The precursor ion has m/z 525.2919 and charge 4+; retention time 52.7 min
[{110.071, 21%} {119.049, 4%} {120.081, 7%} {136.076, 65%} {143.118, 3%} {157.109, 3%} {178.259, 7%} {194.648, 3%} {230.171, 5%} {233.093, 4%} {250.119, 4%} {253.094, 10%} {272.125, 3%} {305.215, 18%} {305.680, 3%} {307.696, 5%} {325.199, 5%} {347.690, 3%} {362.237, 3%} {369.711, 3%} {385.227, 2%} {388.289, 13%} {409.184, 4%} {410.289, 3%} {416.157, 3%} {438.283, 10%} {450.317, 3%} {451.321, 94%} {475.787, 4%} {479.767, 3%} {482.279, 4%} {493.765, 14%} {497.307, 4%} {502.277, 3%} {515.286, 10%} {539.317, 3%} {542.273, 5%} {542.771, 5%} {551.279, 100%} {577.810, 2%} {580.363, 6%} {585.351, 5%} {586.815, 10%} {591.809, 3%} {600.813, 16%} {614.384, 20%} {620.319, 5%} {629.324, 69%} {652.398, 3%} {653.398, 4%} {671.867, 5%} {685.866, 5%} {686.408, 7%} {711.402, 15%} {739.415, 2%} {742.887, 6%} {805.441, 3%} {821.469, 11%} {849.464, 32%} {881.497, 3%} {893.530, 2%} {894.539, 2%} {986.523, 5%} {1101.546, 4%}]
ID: RPAIFTYHDVGLNYK(tmtpro) (99%)
Modifications: a TMTpro tag on K15
Precursor mass error: +2.5 ppm
Bond coverage: 11 of 14
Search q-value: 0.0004
Stretches of unproven order: R1-A3, T6-Y7
Ions assigned: 110.071 immonium H, 120.081 immonium F, 136.076 immonium Y, 253.094 internal HD, 272.125 internal DVG, 305.215 tag ion, 307.696 y2^2, 325.199 b3, 409.184 internal HDVG, 410.289 a4, 416.157 internal YHD, 438.283 b4, 451.321 y1, 493.765 b8^2, 542.273 b9-H2O^2, 542.771 b9-NH3^2, 551.279 b9^2, 585.351 b5, 591.809 b10-H2O^2, 600.813 b10^2, 614.384 y2, 620.319 b11-H2O^2, 629.324 b11^2, 685.866 b12^2, 711.402 y3-NH3, 742.887 b13^2, 821.469 a7, 849.464 b7, 986.523 b8, 1101.546 b9

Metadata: Derived from Mus musculus. Recorded for this sample: material: heart. The proteins had been digested by trypsin. Fragmentation was carried out by HCD, with Orbitrap Fusion Lumos as the instrument.